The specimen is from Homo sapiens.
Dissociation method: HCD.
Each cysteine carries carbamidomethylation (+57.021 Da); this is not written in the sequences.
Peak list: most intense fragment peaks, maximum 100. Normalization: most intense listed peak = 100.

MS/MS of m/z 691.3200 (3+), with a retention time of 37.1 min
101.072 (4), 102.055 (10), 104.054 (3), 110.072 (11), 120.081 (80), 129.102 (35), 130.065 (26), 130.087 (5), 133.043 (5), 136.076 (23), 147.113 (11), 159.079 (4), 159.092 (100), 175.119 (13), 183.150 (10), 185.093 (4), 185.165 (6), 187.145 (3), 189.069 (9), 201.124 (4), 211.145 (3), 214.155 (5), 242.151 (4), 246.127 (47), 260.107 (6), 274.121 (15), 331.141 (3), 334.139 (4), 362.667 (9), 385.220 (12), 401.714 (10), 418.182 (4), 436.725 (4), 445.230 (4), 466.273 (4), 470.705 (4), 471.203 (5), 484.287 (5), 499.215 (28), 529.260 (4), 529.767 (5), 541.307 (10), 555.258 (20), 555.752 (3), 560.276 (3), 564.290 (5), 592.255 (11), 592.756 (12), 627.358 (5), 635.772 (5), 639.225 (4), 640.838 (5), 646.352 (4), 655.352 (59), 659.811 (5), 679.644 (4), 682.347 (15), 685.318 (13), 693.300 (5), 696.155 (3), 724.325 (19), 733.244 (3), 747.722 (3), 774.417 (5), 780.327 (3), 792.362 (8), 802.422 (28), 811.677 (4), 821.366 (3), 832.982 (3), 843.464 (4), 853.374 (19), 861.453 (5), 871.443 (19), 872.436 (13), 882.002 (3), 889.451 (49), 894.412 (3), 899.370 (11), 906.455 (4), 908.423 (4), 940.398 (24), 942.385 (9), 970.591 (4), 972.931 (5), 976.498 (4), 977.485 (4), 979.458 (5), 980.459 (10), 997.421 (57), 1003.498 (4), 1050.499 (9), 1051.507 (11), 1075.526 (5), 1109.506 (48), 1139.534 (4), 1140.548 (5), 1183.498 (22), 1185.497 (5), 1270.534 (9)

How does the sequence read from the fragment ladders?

With a charge of 3+, the precursor at m/z 691.3200 amounts to 2070.938 Da as a neutral molecule.

With water plus a proton (19.018) as the starting point, the y ladder from the C-terminus reads:
y1 147.113: +128.095 = K
y ion 564.290: +417.177 = a gap, left open
y ion 724.325: +160.035 = C(+57.02)
y ion 853.374: +129.049 = E
y ion 940.398: +87.024 = S
y ion 997.421: +57.023 = G
y ion 1183.498: +186.077 = W
y ion 1270.534: +87.036 = S
What is left from the last y ion to MH+: 801.41 = a gap, left open

Reading the b ions from the N-terminus, with a proton (1.007) as the start:
b ion 385.220: +384.213 = a gap, left open
b ion 484.287: +99.067 = V
b ion 541.307: +57.020 = G
b ion 655.352: +114.045 = N
b ion 802.422: +147.070 = F
b ion 889.451: +87.029 = S
b ion 1075.526: +186.075 = W

What the steps support is [gap 384.213]VGNFSWGSEC[gap 417.177]K; they leave the rest open.

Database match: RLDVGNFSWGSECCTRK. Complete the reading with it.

RLD accounts for the 384.213 gap (calc. 384.212).
C[Carbamidomethyl]TR accounts for the 417.177 gap (calc. 417.179).
Its calculated mass is 2070.936 Da, and the precursor gives 2070.938.

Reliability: very high
What each peak is: 147.11 [y1], 564.29 [y4], 724.33 [y5], 362.67 [y5++], 853.37 [y6], 940.40 [y7], 470.71 [y7++], 997.42 [y8], 499.22 [y8++], 1183.50 [y9], 592.26 [y9++], 1270.53 [y10], 635.77 [y10++], 385.22 [b3], 484.29 [b4], 541.31 [b5], 655.35 [b6], 802.42 [b7], 401.71 [b7++], 889.45 [b8], 445.23 [b8++], 1075.53 [b9], 129.10 [y1-H2O], 130.09 [y1-NH3], 418.18 [y6-H2O++], 466.27 [b4-H2O], 871.44 [b8-H2O], 872.44 [b8-NH3], 529.26 [b9-H2O++], 627.36 [a6], 861.45 [a8], 685.32 [parent-H2O+++], 274.12 [SW internal], 331.14 [SWG internal], 102.06 [imm. E], 120.08 [imm. F], 133.04 [imm. C(cam)], 159.09 [imm. W], 592.76 [y9++ 13C]